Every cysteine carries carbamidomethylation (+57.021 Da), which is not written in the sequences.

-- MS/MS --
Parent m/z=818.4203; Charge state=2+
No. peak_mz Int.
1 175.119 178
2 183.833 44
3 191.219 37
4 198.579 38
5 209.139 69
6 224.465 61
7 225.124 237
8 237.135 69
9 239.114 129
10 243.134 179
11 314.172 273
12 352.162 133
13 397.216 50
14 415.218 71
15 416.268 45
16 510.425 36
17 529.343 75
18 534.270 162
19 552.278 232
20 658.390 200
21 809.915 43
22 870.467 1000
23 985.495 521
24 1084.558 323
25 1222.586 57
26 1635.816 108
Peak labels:
175.119 y1 +R
529.343 y4 +IIQ
658.390 y5 +E
870.467 y7 +PD
985.495 y8 +D
1084.558 y9 +V
243.134 b2 +(ac)-SL
314.172 b3 +A
415.218 b4 +T
552.278 b5 +H
225.124 b2-H2O
534.270 b5-H2O
809.915 parent-NH3++
209.139 int(HV-CO)
237.135 int(HV)
239.114 int(TH)
352.162 int(HVD)
Ranking:
1. (ac)-SLATHVDPDEIIQR (confidence 99%)
Chemical formula: C70H114N20O25; Calculated monoisotopic mass: 1634.8264 Da; Precursor mass error: -0.2 ppm; Intensity explained: 89%; Backbone bonds with an ion: 9 of 13; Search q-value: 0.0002; Precursor neutral mass: 1634.826 Da

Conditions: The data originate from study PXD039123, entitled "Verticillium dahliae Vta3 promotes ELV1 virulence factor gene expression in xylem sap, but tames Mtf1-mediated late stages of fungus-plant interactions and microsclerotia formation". This one is from Verticillium dahliae JR2. The study examines how the transcription factor Vta3 of the tomato wilt fungus Verticillium dahliae controls virulence genes and the regulator Mtf1. For proteomics, GFP-Trap pull-downs from the wild type, a free-GFP strain and a Vta3-GFP strain tested whether Mtf1 co-purifies with Vta3. Sample details: strain: JR2; material: mycelium; medium: potato dextrose medium; time: 5 days growth; extract: GFP-Trap pull-down eluate. The proteins had been digested by trypsin. Instrument | Q Exactive HF. Fragment m/z values are singly charged equivalents where a charge could be assigned, and as recorded otherwise.